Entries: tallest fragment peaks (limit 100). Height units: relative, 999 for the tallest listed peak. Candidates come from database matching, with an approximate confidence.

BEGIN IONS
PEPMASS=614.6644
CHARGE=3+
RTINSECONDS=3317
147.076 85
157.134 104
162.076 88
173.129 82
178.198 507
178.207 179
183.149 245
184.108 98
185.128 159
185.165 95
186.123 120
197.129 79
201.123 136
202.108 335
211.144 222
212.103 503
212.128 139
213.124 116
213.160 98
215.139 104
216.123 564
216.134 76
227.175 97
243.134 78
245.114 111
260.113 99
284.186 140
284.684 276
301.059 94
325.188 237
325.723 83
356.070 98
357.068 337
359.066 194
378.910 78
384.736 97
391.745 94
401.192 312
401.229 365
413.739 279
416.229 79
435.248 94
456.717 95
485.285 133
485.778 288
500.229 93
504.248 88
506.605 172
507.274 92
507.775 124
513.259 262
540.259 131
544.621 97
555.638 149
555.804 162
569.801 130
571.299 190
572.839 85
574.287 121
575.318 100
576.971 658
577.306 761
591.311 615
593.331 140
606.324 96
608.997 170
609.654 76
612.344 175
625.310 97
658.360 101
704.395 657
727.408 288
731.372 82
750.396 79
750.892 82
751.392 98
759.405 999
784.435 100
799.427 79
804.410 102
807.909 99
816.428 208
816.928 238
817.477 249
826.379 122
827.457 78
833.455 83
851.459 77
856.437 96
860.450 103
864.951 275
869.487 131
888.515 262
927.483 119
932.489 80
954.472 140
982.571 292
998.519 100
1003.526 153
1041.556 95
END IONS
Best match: LPNPM(+15.99)EAGKALISKVSGN
ID confidence: likely
Runners-up: LPNPM(+15.99)EAGKALLSKVSGN [unlikely]
The sequence fits with Ile and with Leu.
Precursor neutral mass: 1840.971 Da
Interpreted peaks, taking the likeliest candidate: 591.311: y6 | 704.395: y7 | 817.477: y8 | 888.515: y9 | 572.839: y12++ | 759.405: y15++ | 506.605: y15+++ | 816.428: y16++ | 544.621: y16+++ | 864.951: y17++ | 576.971: y17+++ | 211.144: b2 | 325.188: b3 | 826.379: b8 | 954.472: b9 | 513.259: b10++ | 569.801: b11++ | 574.287: y6-NH3 | 727.408: y15-CH4SO++ | 750.396: y15-H2O++ | 750.892: y15-NH3++ | 807.909: y16-NH3++ | 856.437: y17-NH3++ | 183.149: a2 | 593.331: precursor-CH4SO+++ | 577.306: y17+++ iso1 | 751.392: y15-NH3++ iso1 | 816.928: y16++ iso1

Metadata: Sample origin: Physcomitrium patens. Sample details: material: gametophore; extract: endogenous peptides. Undigested sample; no protease applied. Fragment spectra were generated by HCD and measured on Q Exactive HF.